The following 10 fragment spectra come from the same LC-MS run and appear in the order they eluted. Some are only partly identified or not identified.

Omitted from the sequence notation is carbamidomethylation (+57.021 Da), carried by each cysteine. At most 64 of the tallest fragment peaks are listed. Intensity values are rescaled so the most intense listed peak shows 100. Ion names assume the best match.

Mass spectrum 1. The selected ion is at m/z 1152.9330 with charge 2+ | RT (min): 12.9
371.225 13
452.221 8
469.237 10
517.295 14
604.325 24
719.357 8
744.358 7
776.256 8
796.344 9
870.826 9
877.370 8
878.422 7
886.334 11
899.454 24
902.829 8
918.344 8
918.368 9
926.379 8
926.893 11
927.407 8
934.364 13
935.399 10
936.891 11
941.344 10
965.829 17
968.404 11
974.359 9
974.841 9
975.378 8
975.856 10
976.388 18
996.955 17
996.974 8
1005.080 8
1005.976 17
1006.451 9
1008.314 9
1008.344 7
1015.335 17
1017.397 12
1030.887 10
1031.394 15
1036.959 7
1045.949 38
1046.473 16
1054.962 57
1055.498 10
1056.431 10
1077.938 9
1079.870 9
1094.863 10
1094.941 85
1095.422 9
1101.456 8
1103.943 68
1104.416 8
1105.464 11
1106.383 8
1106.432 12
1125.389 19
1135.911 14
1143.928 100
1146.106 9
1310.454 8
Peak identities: {"y4": 517.295, "y5": 604.325, "y6": 719.357, "b4": 469.237, "b9": 899.454, "b19^2+": 1079.870, "y3-18": 371.225, "y9-18": 1106.383, "y18-98^2+": 975.378, "b18-98^2+": 974.359, "b19-98^2+": 1030.887, "p-98^2+": 1103.943, "p-18^2+": 1143.928, "b19-98^2+ isotope": 1031.394}
Putative peptide: EKPNSGGTKS[Phospho]DS[Phospho]AS[Phospho]DSQEIK, probability 80%

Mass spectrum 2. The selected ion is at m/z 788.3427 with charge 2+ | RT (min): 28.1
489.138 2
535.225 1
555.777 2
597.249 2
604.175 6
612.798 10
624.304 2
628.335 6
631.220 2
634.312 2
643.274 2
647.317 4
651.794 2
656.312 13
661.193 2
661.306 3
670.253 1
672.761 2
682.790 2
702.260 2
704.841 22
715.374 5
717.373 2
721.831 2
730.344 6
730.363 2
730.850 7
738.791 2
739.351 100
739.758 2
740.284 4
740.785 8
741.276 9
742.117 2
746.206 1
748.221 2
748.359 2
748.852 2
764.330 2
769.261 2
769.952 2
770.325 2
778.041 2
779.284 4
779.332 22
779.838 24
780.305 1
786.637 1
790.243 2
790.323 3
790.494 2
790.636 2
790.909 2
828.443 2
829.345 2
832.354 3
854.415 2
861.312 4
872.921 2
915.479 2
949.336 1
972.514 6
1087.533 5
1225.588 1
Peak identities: {"y5": 628.335, "y6": 715.374, "y7": 828.443, "y8": 915.479, "y9": 972.514, "y10": 1087.533, "y11^2+": 612.798, "y12^2+": 656.312, "y13^2+": 704.841, "b4": 489.138, "b5": 604.175, "b6": 661.193, "b7": 748.221, "b8": 861.312, "y12-18^2+": 647.317, "p-98^2+": 739.351, "p-18^2+": 779.332, "p-17^2+": 779.838}
Putative peptide: S[Phospho]PSHDGSLSPLQDR, probability 99%
Modified residues: phosphorylation on S1; Bond coverage: 9 of 13; Termini: one end was not made by the enzyme

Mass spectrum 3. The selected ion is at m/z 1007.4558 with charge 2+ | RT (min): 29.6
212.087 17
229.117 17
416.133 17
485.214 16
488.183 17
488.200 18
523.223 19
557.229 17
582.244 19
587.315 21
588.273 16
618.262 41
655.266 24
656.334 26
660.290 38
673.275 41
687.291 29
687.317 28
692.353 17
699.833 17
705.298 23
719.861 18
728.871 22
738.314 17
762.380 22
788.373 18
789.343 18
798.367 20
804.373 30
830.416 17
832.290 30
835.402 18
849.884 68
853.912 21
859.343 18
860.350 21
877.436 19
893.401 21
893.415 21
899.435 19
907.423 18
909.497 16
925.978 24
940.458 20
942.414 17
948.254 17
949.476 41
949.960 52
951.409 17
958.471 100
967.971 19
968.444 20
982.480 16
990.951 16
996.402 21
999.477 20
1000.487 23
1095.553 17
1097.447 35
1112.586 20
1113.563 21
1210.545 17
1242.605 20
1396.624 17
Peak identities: {"y7": 692.353, "y8": 859.343, "y9": 996.402, "y10": 1097.447, "y11": 1210.545, "y13": 1396.624, "y17^2+": 849.884, "y18^2+": 893.401, "b2": 229.117, "b7": 618.262, "b8": 705.298, "b9": 804.373, "y6-18": 587.315, "y10-98": 999.477, "y11-98": 1112.586, "y15-98^2+": 728.871, "y19-17^2+": 942.414, "b8-18": 687.291, "b10-18": 899.435, "b11-18": 1000.487, "b15-98^2+": 699.833, "p-98^2+": 958.471}
Putative peptide: IDSSGSASVLTHS[Phospho]SSGNSLK, probability 50%; alternatively IDSSGSASVLTHSSSGNS[Phospho]LK, probability 25%; alternatively IDSSGSASVLTHSSS[Phospho]GNSLK, probability 15%

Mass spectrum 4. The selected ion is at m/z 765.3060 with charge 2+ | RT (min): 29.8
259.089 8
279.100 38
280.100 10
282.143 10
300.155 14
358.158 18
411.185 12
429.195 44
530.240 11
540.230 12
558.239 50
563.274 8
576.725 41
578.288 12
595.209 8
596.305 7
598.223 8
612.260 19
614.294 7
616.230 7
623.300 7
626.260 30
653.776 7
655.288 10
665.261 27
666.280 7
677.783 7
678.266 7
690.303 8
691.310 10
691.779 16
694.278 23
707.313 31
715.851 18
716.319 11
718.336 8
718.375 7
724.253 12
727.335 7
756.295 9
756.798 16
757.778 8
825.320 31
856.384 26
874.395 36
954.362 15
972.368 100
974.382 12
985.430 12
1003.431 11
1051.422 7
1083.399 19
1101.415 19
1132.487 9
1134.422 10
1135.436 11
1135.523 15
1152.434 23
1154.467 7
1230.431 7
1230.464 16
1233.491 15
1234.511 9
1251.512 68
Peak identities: {"y2": 279.100, "y8": 972.368, "y9": 1101.415, "y10": 1230.464, "y11^2+": 665.261, "b3": 300.155, "b4": 429.195, "b5": 558.239, "b6": 655.288, "b10": 1152.434, "b10^2+": 576.725, "b11": 1251.512, "b11^2+": 626.260, "b12^2+": 691.779, "y6-98": 690.303, "y8-98": 874.395, "y8-18": 954.362, "y9-98": 1003.431, "y9-18": 1083.399, "y10-98": 1132.487, "b3-18": 282.143, "b4-18": 411.185, "b5-18": 540.230, "b10-18": 1134.422, "b11-18": 1233.491, "a5": 530.240, "p-98^2+": 716.319, "p-18^2+": 756.295, "p-17^2+": 756.798, "internal VEE": 358.158, "internal PSS[Phospho]KD": 595.209, "internal PSS[Phospho]KDV": 694.278}
Putative peptide: EAVEEPSS[Phospho]KDVME, probability 85%; alternatively EAVEEPS[Phospho]SKDVME, probability 10%
Modified residues: phosphorylation on S8; Bond coverage: 8 of 12; Termini: one end was not made by the enzyme

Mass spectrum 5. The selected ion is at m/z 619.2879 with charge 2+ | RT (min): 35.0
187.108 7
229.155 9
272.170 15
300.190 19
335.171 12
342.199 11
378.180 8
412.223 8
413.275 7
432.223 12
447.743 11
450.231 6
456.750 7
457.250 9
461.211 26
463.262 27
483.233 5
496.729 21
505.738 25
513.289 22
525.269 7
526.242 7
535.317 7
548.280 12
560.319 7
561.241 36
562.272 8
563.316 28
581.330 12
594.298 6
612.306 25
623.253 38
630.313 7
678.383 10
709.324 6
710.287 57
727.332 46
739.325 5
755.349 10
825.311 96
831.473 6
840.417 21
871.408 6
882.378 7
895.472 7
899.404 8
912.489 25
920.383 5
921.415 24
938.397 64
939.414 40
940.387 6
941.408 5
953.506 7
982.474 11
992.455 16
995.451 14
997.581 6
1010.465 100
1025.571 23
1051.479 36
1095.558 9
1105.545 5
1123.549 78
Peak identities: {"y2": 272.170, "y5": 623.253, "y6": 710.287, "y7": 825.311, "y8": 938.397, "y9": 1051.479, "y9^2+": 526.242, "b2": 187.108, "b3": 300.190, "b4": 413.275, "y6-98": 612.306, "y7-98": 727.332, "y8-98": 840.417, "y8-18": 920.383, "y9-98": 953.506, "internal LLD": 342.199}
Putative peptide: SVLLDSPSS[Phospho]PR, probability 85%; alternatively SVLLDSPS[Phospho]SPR, probability 15%
Modified residues: phosphorylation on S9; Bond coverage: 6 of 10; Termini: one end was not made by the enzyme

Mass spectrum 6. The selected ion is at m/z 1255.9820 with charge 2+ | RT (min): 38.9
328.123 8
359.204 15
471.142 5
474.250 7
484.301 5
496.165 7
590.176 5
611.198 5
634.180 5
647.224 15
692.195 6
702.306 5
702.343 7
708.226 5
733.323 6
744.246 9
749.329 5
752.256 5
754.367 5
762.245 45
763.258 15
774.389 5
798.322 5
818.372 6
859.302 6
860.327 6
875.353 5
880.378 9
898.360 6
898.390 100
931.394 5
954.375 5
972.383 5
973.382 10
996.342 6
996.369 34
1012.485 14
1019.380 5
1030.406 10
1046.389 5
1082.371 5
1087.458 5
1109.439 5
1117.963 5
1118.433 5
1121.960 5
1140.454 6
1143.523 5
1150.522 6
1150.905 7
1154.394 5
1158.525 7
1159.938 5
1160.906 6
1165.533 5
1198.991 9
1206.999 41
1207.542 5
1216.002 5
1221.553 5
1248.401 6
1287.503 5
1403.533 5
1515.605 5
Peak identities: {"y3": 359.204, "y8": 996.369, "y9": 1109.439, "y15^2+": 875.353, "b8": 647.224, "b9": 762.245, "b10": 859.302, "b11": 972.383, "b14": 1287.503, "b16": 1515.605, "y8-98": 898.390, "y18-17^2+": 1046.389, "y20-17^2+": 1118.433, "b5-18": 328.123, "b9-18": 744.246, "b11-18": 954.375, "b13-18": 1140.454, "p-98^2+": 1206.999}
Putative peptide: GGGSSGEDDPLGEEDLPS[Phospho]EEDSPR, probability 75%; alternatively GGGSSGEDDPLGEEDLPSEEDS[Phospho]PR, probability 10%

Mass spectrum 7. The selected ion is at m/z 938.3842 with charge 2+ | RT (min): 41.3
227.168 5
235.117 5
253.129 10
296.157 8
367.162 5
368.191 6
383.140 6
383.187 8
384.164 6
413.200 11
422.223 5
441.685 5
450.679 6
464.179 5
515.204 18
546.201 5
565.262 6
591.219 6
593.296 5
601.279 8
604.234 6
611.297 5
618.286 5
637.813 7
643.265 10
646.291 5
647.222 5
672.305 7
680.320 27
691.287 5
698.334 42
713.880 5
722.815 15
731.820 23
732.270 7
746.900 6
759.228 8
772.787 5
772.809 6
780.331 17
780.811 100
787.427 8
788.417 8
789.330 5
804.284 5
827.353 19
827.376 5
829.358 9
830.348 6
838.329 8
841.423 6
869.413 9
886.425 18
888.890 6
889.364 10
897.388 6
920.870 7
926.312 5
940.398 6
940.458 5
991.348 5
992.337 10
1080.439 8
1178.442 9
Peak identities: {"y2": 253.129, "y3": 384.164, "y4": 515.204, "y5": 643.265, "y7": 827.353, "y10": 1178.442, "y14^2+": 780.811, "y15^2+": 838.329, "b4": 413.200, "b6": 611.297, "b7": 698.334, "y2-18": 235.117, "y10-98": 1080.439, "y14-98^2+": 731.820, "y15-98^2+": 789.330, "b6-18": 593.296, "b7-18": 680.320, "internal PPT": 296.157}
Putative peptide: LSDPPTSPSS[Phospho]PSQMMPH, probability 75%; alternatively LSDPPTSPS[Phospho]SPSQMMPH, probability 15%; alternatively LSDPPTS[Phospho]PSSPSQMMPH, probability 5%

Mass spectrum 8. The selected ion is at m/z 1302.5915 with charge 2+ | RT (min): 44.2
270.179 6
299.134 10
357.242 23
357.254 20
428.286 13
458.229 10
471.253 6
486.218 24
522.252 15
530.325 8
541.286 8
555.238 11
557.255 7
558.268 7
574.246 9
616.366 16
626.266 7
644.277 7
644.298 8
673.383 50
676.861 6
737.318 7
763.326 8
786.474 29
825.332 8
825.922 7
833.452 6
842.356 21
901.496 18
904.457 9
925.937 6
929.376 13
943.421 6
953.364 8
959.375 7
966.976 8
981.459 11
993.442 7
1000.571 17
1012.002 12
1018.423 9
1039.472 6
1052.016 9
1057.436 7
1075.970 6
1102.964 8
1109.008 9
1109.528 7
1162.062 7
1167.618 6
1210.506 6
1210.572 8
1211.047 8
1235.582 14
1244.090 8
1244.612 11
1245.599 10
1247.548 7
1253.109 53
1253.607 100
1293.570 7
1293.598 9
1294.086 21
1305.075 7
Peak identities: {"y3": 357.254, "y4": 428.286, "y6": 616.366, "y7": 673.383, "y8": 786.474, "y9": 901.496, "y10": 1000.571, "y21^2+": 1109.008, "b5": 486.218, "b7": 644.298, "y19-98^2+": 966.976, "b6-18": 555.238, "b9-18": 842.356, "b10-98": 929.376, "b21-98^2+": 1039.472, "p-98^2+": 1253.109, "p-17^2+": 1293.598, "internal PSDVSA": 557.255, "p-98^2+ isotope": 1253.607}
Putative peptide: SPSDVSASES[Phospho]PQHDVVDLGSTAPLK picked at isotope +1, probability 65%; alternatively SPSDVSAS[Phospho]ESPQHDVVDLGSTAPLK picked at isotope +1, probability 15%; alternatively S[Phospho]PSDVSASESPQHDVVDLGSTAPLK picked at isotope +1, probability 10%

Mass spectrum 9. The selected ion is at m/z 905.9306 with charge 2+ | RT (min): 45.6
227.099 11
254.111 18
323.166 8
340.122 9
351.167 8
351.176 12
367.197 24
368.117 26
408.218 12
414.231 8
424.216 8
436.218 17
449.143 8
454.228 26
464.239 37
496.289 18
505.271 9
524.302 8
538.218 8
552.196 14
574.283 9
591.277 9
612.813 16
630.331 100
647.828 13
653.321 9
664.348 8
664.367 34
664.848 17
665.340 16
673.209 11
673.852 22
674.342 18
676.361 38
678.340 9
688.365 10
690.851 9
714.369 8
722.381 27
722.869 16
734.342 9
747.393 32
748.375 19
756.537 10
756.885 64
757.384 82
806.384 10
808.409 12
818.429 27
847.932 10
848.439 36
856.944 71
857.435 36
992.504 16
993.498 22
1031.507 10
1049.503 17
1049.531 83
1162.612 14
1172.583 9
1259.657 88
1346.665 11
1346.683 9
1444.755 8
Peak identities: {"y6": 676.361, "y7": 747.393, "y8": 818.429, "y10": 992.504, "y11": 1049.531, "y12": 1162.612, "y13": 1259.657, "y13^2+": 630.331, "y14": 1346.683, "y14^2+": 673.852, "y15^2+": 722.381, "b3": 368.117, "b5": 552.196, "y11-18": 1031.507, "y14-18^2+": 664.848, "y14-17^2+": 665.340, "y16-98^2+": 756.885, "b4-98": 367.197, "b5-98": 454.228, "b7-98": 664.367, "b9-98": 808.409, "a3": 340.122, "p-98^2+": 856.944, "internal S[Phospho]PSP": 449.143, "y16-98^2+ isotope": 757.384}
Putative peptide: SLS[Phospho]PSPLGSSAASTALER, probability 95%
Modified residues: phosphorylation on S3; Bond coverage: 9 of 17

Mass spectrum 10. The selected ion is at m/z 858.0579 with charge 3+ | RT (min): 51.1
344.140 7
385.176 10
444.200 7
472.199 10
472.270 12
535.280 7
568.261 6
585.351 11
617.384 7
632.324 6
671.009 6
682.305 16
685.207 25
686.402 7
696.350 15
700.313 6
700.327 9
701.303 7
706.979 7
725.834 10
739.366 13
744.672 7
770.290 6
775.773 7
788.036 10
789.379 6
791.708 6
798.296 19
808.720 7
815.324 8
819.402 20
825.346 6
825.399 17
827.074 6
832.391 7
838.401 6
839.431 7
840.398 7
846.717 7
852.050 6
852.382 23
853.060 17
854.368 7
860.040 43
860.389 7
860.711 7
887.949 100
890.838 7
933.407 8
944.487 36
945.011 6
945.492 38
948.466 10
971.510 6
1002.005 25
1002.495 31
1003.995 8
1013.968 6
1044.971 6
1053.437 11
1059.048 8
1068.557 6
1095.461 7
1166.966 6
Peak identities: {"y9": 971.510, "y10": 1068.557, "y14^2+": 739.366, "y16^2+": 839.431, "y17^2+": 887.949, "y18^2+": 944.487, "y19^2+": 1002.005, "b6": 685.207, "b7": 798.296, "b10": 1095.461, "b5-98": 472.199, "b7-98": 700.313, "p-98^3+": 825.399, "p-18^3+": 852.050, "p-17^3+": 852.382}
Putative peptide: S[Phospho]DSSLDLPTVSGQHPPAADIEDLK, probability 45%; alternatively SDSS[Phospho]LDLPTVSGQHPPAADIEDLK, probability 20%; alternatively SDS[Phospho]SLDLPTVSGQHPPAADIEDLK, probability 20%

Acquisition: Organism(s): Homo sapiens. The peptides result from digestion with trypsin. Acquisition instrument: autoflex.